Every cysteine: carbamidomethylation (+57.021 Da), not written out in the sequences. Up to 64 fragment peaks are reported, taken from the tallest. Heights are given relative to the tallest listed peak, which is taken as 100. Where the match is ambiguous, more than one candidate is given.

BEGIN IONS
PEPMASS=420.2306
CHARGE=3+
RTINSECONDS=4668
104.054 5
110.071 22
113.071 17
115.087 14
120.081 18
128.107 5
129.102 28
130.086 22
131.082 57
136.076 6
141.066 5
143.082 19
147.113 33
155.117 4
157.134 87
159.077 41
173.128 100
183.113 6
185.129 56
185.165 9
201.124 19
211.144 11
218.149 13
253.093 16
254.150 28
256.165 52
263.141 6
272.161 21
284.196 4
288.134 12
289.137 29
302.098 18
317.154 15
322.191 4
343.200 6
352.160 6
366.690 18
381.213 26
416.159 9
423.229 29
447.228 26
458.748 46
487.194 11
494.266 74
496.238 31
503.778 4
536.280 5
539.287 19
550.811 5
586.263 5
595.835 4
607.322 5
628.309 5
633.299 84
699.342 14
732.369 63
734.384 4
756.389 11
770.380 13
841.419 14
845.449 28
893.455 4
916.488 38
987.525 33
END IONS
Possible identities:
  ASIAALVHDYAK (prob. 99%)
Mods: none; Calculated monoisotopic mass: 1257.6717 Da; Error: -1.4 ppm; Source protein: bis(5'-nucleosyl)-tetraphosphatase (symmetrical) (BSQ49_07855, A0A3S6QV75); Residues: 54-65; Neutral mass: 1257.670 Da
Annotated peaks:
- 110.071: imm(H)
- 115.087: internal AA-CO
- 129.102: y1-H2O
- 130.086: y1-NH3
- 131.082: a2
- 136.076: imm(Y)
- 141.066: b2-H2O
- 143.082: internal AA
- 147.113: y1
- 157.134: internal IA-CO
- 159.077: b2
- 185.129: internal IA
- 201.124: y2-NH3
- 218.149: y2
- 253.093: internal HD
- 254.150: b3-H2O
- 256.165: internal IAA
- 272.161: b3
- 284.196: internal ALV
- 317.154: y5++
- 343.200: b4
- 352.160: internal VHD
- 366.690: y6++
- 381.213: y3
- 416.159: internal HDY
- 423.229: y7++
- 458.748: y8++
- 487.194: internal HDYA
- 494.266: y9++
- 496.238: y4
- 550.811: y10++
- 633.299: y5
- 732.369: y6
- 845.449: y7
- 916.488: y8
- 987.525: y9

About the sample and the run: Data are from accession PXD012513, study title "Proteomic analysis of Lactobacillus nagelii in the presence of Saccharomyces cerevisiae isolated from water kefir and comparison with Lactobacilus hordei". The sample: organism: Liquorilactobacillus hordei; strain: TMW 1.1822; material: whole culture cells; treatment: none (single culture); time: 10 hour; medium: water kefir medium. Proteins were proteolysed with trypsin. MS2 spectra: HCD, acquired on Q Exactive HF.